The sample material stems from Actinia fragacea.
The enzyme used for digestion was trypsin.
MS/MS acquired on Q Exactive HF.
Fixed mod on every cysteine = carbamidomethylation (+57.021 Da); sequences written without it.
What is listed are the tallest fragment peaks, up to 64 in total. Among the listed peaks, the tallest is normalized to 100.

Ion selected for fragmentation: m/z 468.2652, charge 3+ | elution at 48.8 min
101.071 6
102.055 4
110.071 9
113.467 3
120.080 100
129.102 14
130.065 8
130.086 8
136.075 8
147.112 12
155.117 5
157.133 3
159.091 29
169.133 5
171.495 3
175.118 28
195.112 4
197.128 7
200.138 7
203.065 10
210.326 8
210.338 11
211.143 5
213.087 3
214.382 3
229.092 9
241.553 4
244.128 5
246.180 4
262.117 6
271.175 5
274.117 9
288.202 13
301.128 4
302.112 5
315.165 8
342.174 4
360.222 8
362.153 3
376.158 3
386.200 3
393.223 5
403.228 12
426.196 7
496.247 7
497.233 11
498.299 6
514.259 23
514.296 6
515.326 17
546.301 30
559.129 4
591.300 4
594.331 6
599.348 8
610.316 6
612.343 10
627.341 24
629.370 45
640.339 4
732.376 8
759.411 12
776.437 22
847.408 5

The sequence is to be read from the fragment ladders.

The precursor ion (m/z 468.2652, charge 3+) has a neutral mass of 1401.774 Da.

y ladder, read from the C-terminal end, beginning with water plus a proton (19.018):
y1 175.118: +156.100 = R
y2 288.202: +113.084 = L/I
y4 515.326: +227.124 = possibly A + R, or L/I + N, or Q + V (order not shown)
y5 629.370: +114.044 = N
y6 776.437: +147.067 = F
Difference between MH+ and the last y ion: 626.34 = residues left unassigned

b series, read from the N-terminus, starting from a proton (1.007):
b2 244.128: +243.121 = possibly D + K, or G + W, or R + S (order not shown)
b3 315.165: +71.037 = A
b4 386.200: +71.035 = A
b5 514.259: +128.059 = Q
b6 627.341: +113.082 = L/I

From these steps alone: [243.121]AAQLFN[227.124]LR. Each L may be isoleucine.

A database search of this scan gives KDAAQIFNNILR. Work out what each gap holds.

Gap 243.121 -> KD (243.122)
Gap 227.124 -> NI (227.127)
Calculated mass 1401.773 Da; observed 1401.774 Da.

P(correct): 99%
What each peak is:
y1: 175.118
y2: 288.202
y4: 515.326
y5: 629.370
y6: 776.437
b2: 244.128
b3: 315.165
b4: 386.200
b5: 514.259
b6: 627.341
y2-NH3: 271.175
y4-NH3: 498.299
y5-NH3: 612.343
y6-NH3: 759.411
b5-H2O: 496.247
b5-NH3: 497.233
b6-NH3: 610.316
a6: 599.348
internal NN: 229.092
internal FN: 262.117
internal NNI: 342.174
internal FNN: 376.158
imm. Q: 101.071
imm. F: 120.080